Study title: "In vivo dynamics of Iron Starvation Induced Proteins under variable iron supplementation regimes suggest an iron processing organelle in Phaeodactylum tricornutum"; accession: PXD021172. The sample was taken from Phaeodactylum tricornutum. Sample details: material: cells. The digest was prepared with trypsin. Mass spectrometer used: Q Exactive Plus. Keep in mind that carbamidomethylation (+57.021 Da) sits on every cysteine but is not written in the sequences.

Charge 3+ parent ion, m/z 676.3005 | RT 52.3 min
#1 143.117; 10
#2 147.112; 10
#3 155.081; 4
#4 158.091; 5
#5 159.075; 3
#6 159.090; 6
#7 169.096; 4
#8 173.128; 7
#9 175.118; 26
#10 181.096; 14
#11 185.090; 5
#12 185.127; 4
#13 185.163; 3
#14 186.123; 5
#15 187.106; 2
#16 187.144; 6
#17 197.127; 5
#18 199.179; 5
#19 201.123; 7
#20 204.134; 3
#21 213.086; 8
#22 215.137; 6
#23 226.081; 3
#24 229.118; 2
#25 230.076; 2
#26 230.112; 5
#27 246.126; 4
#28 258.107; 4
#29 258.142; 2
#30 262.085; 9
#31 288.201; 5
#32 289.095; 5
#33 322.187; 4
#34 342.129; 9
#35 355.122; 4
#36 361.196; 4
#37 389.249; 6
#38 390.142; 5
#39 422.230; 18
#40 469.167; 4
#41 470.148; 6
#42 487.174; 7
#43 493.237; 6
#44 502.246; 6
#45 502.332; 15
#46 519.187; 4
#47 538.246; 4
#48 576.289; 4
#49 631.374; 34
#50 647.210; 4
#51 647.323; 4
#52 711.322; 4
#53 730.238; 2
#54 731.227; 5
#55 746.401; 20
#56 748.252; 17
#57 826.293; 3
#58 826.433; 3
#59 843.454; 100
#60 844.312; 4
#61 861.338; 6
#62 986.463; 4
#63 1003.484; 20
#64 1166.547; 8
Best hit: TCQENDLYCPDELTLR
Est. probability: 0.99
Bonds covered: 13 of 15
Organism: Phaeodactylum tricornutum
Order taken from the database: T1-C2, N5-D6
Fragment annotation: 158.091 y1-17, 175.118 y1, 185.090 internal-PD-28, 186.123 y3-18(2+), 187.144 internal-LT-28, 197.127 internal-LT-18, 201.123 internal-DL-28, 213.086 internal-PD, 215.137 internal-LT, 229.118 internal-DL, 230.076 internal-ND, 230.112 internal-QE-28, 258.107 internal-QE, 262.085 b2, 288.201 y2, 289.095 internal-CQ, 342.129 internal-PDE, 389.249 y3, 390.142 b3, 422.230 y7(2+), 487.174 internal-QEND, 493.237 y8-18(2+), 502.246 y8(2+), 502.332 y4, 519.187 b4, 631.374 y5, 730.238 b6-18, 731.227 b6-17, 746.401 y6, 748.252 b6, 826.433 y7-17, 843.454 y7, 844.312 b7-17, 861.338 b7, 986.463 y8-17, 1003.484 y8, 1166.547 y9